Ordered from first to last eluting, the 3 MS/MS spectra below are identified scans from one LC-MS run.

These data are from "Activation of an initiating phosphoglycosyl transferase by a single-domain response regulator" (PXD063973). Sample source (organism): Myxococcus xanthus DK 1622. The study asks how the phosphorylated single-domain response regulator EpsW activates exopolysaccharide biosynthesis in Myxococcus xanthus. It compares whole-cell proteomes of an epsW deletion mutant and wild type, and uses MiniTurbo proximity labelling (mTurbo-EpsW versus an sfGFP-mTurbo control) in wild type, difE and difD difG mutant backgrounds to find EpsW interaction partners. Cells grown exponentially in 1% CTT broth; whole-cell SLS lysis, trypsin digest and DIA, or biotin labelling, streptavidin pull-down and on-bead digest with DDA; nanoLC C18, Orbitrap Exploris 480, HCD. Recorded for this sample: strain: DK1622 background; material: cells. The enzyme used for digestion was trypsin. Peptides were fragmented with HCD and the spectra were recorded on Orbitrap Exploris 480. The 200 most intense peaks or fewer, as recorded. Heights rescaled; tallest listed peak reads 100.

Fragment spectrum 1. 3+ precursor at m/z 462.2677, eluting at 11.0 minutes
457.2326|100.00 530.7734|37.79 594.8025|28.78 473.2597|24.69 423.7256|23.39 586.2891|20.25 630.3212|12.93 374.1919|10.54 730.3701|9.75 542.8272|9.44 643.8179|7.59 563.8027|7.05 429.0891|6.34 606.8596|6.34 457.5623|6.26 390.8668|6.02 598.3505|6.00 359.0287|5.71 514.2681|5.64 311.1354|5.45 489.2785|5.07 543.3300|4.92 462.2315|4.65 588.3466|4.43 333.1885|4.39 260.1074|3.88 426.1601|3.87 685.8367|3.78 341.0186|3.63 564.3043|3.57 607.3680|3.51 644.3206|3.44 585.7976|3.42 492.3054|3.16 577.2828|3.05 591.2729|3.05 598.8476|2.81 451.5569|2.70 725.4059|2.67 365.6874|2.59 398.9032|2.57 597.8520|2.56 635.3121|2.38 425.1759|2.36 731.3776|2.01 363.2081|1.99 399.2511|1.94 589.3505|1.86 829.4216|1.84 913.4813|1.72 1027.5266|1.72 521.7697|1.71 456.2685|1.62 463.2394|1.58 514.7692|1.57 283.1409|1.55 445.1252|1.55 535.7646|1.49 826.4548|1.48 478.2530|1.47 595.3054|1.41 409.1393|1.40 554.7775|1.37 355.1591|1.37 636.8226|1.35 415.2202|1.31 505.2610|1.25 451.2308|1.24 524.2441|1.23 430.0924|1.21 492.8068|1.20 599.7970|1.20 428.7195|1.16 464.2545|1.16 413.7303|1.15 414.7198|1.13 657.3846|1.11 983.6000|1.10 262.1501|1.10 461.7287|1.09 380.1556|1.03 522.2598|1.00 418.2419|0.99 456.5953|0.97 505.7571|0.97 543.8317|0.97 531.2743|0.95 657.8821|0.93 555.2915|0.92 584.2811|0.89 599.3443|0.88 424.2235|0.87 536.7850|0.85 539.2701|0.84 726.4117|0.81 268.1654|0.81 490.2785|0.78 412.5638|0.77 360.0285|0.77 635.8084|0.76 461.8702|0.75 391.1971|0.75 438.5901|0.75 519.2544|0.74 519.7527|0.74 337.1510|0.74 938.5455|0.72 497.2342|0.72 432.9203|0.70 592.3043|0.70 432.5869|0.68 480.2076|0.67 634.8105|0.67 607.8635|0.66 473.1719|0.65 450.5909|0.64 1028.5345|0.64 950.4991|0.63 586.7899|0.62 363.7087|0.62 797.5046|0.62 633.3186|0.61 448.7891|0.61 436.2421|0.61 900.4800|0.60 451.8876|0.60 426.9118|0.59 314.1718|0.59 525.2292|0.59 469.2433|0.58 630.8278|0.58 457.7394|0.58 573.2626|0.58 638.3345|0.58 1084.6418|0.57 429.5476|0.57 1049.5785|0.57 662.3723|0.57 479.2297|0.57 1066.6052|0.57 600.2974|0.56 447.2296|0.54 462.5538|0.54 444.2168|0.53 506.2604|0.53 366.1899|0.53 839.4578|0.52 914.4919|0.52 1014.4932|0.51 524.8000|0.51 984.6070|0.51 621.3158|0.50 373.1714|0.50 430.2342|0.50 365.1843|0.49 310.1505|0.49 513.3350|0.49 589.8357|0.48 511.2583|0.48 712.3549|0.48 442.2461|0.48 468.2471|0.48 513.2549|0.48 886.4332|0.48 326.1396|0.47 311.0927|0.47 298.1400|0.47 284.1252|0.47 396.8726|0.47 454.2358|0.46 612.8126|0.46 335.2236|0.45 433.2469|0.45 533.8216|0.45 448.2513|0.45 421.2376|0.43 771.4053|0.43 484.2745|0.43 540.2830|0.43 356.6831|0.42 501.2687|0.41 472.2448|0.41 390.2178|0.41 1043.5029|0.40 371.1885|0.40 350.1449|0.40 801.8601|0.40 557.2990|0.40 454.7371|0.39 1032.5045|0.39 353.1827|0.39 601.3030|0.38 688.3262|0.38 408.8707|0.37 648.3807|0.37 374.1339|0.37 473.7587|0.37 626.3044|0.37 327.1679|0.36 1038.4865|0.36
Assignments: {"283.1409": "b3-18", "284.1252": "b3-17", "335.2236": "y6^2", "399.2511": "y7^2", "438.5901": "y12^3", "448.7891": "y8^2", "456.2685": "parent-18^3", "456.5953": "parent-17^3", "492.3054": "y9^2", "492.8068": "y9^2+i", "513.3350": "y5", "533.8216": "y10-18^2", "542.8272": "y10^2", "543.3300": "y10^2+i", "543.8317": "y10^2+2i", "597.8520": "y11-18^2", "598.3505": "y11-17^2", "598.8476": "y11-17^2+i", "599.3443": "y11-17^2+2i", "606.8596": "y11^2", "648.3807": "y12-18^2", "657.3846": "y12^2", "657.8821": "y12^2+i", "797.5046": "y7", "983.6000": "y9", "984.6070": "y9+i", "1084.6418": "y10"}
Top hit: ATQTSVQRPVAVK [fairly high, 90%]
Chemical formula: C59H105N19O19 | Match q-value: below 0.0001 | Order not shown by the fragments: P9-K13
Further peaks fit a co-eluting peptide: LAEATAVPQDKDK, 3+, precursor 462.58. Ions: b3 314.1718, y4 505.2610, y5 633.3186, y6 730.3701, y8 900.4800

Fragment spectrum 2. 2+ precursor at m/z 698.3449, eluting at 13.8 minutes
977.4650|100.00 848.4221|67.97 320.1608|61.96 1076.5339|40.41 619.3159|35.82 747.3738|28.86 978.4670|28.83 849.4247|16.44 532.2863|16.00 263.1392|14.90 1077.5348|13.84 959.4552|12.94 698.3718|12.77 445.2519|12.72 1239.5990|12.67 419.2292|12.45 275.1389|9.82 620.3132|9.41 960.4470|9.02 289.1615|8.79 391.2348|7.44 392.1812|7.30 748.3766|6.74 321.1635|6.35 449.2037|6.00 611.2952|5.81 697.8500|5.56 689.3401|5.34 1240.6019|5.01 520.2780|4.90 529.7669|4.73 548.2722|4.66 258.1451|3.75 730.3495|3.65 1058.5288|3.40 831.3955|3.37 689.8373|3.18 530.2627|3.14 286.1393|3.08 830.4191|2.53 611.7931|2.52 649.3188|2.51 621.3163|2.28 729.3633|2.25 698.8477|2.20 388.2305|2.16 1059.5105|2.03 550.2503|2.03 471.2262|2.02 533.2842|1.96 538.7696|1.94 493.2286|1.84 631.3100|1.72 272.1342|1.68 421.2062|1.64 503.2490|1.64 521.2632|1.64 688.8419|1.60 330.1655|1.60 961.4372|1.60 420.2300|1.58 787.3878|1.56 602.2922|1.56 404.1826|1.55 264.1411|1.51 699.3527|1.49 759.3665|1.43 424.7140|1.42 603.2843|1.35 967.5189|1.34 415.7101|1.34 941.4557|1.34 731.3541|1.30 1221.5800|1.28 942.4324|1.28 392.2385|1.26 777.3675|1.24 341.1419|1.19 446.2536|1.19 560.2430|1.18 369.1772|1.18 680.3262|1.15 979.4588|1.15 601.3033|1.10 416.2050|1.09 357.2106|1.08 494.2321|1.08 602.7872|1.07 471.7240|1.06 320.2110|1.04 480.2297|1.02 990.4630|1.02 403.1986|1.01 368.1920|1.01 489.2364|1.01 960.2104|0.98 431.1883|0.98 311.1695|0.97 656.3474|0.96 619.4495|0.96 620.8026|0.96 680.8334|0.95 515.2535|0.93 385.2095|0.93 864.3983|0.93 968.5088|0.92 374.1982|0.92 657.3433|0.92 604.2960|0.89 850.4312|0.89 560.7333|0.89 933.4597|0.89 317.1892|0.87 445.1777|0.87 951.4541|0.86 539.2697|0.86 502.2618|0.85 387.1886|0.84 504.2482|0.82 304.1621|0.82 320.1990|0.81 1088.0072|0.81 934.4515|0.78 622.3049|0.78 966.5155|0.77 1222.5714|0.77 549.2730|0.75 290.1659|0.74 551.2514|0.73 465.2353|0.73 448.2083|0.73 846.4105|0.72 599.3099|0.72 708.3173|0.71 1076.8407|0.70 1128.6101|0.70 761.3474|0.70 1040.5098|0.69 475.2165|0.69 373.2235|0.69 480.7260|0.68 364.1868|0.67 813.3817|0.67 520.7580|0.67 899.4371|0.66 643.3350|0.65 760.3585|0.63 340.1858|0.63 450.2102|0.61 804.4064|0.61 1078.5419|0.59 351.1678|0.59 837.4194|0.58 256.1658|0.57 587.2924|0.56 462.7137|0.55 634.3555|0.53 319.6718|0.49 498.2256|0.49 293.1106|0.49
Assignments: {"263.1392": "int(VY)", "264.1411": "int(VY)+i", "272.1342": "y2-17", "289.1615": "y2", "290.1659": "y2+i", "320.1608": "b3", "321.1635": "b3+i", "330.1655": "int(VET)", "388.2305": "y3", "391.2348": "a4", "392.1812": "int(YVE)", "392.2385": "a4+i", "415.7101": "y8-18^2", "416.2050": "y8-17^2", "419.2292": "b4", "420.2300": "b4+i", "424.7140": "y8^2", "445.2519": "y4", "446.2536": "y4+i", "480.2297": "y9-18^2", "489.2364": "y9^2", "493.2286": "int(YVET)", "494.2321": "int(YVET)+i", "515.2535": "y5-17", "520.2780": "a5", "529.7669": "y10-18^2", "532.2863": "y5", "538.7696": "y10^2", "539.2697": "y10^2+i", "548.2722": "b5", "549.2730": "b5+i", "601.3033": "y6-18", "602.2922": "y6-17", "611.2952": "y11-18^2", "611.7931": "y11-18^2+i", "619.3159": "y6", "631.3100": "b6-18", "649.3188": "b6", "689.3401": "parent-18^2", "689.8373": "parent-18^2+i", "729.3633": "y7-18", "730.3495": "y7-17", "731.3541": "y7-17+i", "747.3738": "y7", "748.3766": "y7+i", "759.3665": "b7-18", "760.3585": "b7-17", "830.4191": "y8-18", "831.3955": "y8-17", "848.4221": "y8", "849.4247": "y8+i", "850.4312": "y8+2i", "959.4552": "y9-18", "960.4470": "y9-17", "977.4650": "y9", "978.4670": "y9+i", "1058.5288": "y10-18", "1059.5105": "y10-17", "1076.5339": "y10", "1077.5348": "y10+i", "1078.5419": "y10+2i", "1221.5800": "b12", "1239.5990": "y11", "1240.6019": "y11+i"}
Top hit: GVYVETQSSGVNR [high, 99%]
Chemical formula: C58H94N18O22 | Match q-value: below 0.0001 | Order not shown by the fragments: G1-V2

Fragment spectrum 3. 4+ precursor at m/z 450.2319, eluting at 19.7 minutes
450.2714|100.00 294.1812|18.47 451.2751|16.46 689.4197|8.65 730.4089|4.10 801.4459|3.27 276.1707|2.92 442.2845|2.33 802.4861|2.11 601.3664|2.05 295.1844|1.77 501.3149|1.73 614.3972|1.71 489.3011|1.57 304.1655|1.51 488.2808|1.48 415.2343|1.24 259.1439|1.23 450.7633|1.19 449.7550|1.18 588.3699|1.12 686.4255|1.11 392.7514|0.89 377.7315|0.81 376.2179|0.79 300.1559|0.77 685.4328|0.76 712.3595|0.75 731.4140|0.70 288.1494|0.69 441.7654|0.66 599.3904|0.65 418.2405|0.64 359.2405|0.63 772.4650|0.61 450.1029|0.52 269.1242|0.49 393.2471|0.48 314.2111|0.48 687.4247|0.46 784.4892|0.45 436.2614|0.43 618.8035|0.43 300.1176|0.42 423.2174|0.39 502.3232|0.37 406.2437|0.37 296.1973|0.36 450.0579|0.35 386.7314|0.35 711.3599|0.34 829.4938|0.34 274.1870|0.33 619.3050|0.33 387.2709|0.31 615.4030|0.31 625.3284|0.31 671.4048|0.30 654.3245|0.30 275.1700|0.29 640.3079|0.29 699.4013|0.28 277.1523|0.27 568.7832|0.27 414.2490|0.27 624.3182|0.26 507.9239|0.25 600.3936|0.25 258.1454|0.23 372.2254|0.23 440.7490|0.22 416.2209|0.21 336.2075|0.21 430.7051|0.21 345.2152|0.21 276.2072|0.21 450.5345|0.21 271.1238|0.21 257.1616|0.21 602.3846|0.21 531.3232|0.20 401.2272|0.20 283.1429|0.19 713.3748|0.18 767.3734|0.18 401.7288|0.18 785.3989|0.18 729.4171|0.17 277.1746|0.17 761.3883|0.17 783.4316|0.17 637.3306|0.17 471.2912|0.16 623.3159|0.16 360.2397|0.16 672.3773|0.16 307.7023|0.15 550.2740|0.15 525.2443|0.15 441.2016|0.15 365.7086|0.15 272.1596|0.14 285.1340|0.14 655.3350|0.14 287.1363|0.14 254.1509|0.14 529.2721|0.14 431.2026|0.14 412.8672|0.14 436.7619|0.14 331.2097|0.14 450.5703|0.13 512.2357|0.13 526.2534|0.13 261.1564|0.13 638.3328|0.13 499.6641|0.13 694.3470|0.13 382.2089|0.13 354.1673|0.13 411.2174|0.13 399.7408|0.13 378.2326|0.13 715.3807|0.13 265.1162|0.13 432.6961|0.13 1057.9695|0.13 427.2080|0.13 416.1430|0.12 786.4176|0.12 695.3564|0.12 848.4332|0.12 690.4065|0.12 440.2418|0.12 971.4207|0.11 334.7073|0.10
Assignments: {"257.1616": "y5-18^2", "259.1439": "b2-18", "277.1523": "b2", "331.2097": "y3", "412.8672": "y12^3", "418.2405": "y4", "507.9239": "y15^3", "531.3232": "y5", "550.2740": "y11^2", "568.7832": "b11^2", "618.8035": "y12^2", "619.3050": "y12^2+i", "654.3245": "y13^2", "761.3883": "y15^2", "848.4332": "y8"}
Top hit: LYTLAHGGHGEMLSVGR [fairly high, 90%]
Chemical formula: C78H124N24O23S | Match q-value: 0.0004 | Order not shown by the fragments: L1-Y2, T3-L4, G7-H9, G10-E11, V15-R17
Further peaks fit a co-eluting peptide: AGSALNLVR, 2+, precursor 450.77. Ions: y2 274.1870, b4 287.1363, y3 387.2709, y4 501.3149, y5 614.3972, y6 685.4328, y7 772.4650, y8 829.4938